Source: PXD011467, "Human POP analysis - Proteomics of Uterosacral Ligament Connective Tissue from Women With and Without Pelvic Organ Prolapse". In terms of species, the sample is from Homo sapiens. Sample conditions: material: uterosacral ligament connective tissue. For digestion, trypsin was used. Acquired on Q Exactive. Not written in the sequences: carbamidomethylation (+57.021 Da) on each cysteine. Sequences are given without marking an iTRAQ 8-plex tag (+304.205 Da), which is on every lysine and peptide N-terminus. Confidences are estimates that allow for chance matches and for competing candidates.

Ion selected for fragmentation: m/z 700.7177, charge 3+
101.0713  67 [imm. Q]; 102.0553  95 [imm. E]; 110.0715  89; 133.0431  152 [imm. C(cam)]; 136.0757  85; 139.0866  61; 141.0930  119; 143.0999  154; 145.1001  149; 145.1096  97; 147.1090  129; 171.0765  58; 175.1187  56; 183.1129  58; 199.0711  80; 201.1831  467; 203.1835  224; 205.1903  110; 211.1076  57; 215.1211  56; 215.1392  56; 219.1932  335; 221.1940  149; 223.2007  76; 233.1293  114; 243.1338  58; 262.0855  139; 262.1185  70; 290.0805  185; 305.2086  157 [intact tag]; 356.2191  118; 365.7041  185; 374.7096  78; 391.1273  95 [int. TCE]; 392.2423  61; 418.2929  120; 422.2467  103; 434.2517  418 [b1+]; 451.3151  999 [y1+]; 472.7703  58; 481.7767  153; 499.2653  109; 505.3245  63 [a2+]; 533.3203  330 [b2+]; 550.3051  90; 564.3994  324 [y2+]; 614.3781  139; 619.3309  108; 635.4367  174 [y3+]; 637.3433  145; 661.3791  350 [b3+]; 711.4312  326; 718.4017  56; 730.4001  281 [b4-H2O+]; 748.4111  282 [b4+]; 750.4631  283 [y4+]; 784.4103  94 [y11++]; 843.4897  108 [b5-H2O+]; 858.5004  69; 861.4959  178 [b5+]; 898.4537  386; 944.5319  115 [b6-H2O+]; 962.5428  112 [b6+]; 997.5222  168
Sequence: Q[Deamidated]VQSLTCEVDALK 99%
Molecular formula: C76[13C]14H154N22[15N]2O30S; Precursor error: -3.9 ppm; Share of listed intensity explained: 45%; Protein match: Vimentin (VIM, P08670); Protein positions: 322-334; Measured neutral mass: 2099.131 Da; Order not shown by the fragments: C7-V9